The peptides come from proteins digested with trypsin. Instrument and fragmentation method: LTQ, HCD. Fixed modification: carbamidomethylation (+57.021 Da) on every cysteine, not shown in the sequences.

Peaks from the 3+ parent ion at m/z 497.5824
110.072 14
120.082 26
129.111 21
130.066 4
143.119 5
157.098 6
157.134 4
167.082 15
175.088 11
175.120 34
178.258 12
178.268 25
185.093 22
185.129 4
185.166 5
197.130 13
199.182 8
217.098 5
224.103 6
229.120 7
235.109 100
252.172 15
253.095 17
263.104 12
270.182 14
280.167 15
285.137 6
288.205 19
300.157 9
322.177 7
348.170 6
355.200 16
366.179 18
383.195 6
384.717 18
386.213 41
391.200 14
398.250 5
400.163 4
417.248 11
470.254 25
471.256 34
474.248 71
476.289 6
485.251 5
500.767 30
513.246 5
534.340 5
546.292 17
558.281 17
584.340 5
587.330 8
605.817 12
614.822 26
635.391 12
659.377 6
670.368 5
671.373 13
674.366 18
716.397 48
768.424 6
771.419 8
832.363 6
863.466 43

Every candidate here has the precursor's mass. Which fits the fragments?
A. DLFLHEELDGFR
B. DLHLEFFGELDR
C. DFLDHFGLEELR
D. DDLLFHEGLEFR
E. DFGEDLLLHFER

C = DFLDHFGLEELR. Ion matches (b and y): 3 for A, 3 for B, 12 for C, 1 for D and 3 for E.

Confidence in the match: confident, 99%
Annotation:
235.109 → a2
716.397 → y6
863.466 → y7
175.120 → y1
500.767 → y8++
120.082 → imm F
614.822 → y10++
288.205 → y2
366.179 → internal LDH
253.095 → internal DH
546.292 → y4
558.281 → y9++
110.072 → imm H
263.104 → b2
605.817 → y10-H2O++
417.248 → y3
300.157 → internal GLE
229.120 → internal LD
659.377 → y5
285.137 → internal HF
832.363 → b7
513.246 → internal FLDH
400.163 → internal DHF